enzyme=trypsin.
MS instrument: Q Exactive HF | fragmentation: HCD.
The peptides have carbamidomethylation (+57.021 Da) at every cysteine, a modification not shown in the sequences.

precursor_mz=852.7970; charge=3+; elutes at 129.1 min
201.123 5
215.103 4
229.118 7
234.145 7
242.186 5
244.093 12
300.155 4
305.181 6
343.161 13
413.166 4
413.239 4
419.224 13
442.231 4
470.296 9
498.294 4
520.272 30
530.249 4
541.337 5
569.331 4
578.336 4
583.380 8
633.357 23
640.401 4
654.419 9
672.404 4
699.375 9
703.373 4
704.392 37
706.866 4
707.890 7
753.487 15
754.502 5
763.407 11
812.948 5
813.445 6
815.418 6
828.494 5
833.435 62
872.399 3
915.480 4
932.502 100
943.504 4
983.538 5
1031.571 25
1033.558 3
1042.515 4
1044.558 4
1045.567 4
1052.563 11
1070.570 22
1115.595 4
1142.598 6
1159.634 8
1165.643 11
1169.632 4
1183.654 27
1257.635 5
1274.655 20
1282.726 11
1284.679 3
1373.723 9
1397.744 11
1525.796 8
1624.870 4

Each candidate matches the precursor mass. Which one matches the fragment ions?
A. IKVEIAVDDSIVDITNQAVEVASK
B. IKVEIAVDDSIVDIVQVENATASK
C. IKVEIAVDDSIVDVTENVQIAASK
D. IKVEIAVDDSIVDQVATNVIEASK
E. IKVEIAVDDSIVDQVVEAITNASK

Candidate E, IKVEIAVDDSIVDQVVEAITNASK. Ion types: b and y; matched: 16 for A, 16 for B, 16 for C, 22 for D and 27 for E.

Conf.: 0.99
Assigned peaks:
int. SI	201.123
int. VD	215.103
int. VE	229.118
y2+	234.145
b2+	242.186
int. DQ	244.093
int. VEA	300.155
y3+	305.181
int. VDQ	343.161
int. VEIA	413.239
y4+	419.224
int. VDQV	442.231
b4+	470.296
y5+	520.272
b5+	583.380
y6+	633.357
b6+	654.419
b13++	699.375
y7+	704.392
b7+	753.487
b14++	763.407
b15++	812.948
b15++ 13C	813.445
y8-H2O+	815.418
y8+	833.435
y9-NH3+	915.480
y9+	932.502
b9+	983.538
y10+	1031.571
b10-H2O+	1052.563
b10+	1070.570
y11-NH3+	1142.598
y11+	1159.634
b11-H2O+	1165.643
b11+	1183.654
y12-NH3+	1257.635
y12+	1274.655
b12+	1282.726
y13+	1373.723
b13+	1397.744
b14+	1525.796
b15+	1624.870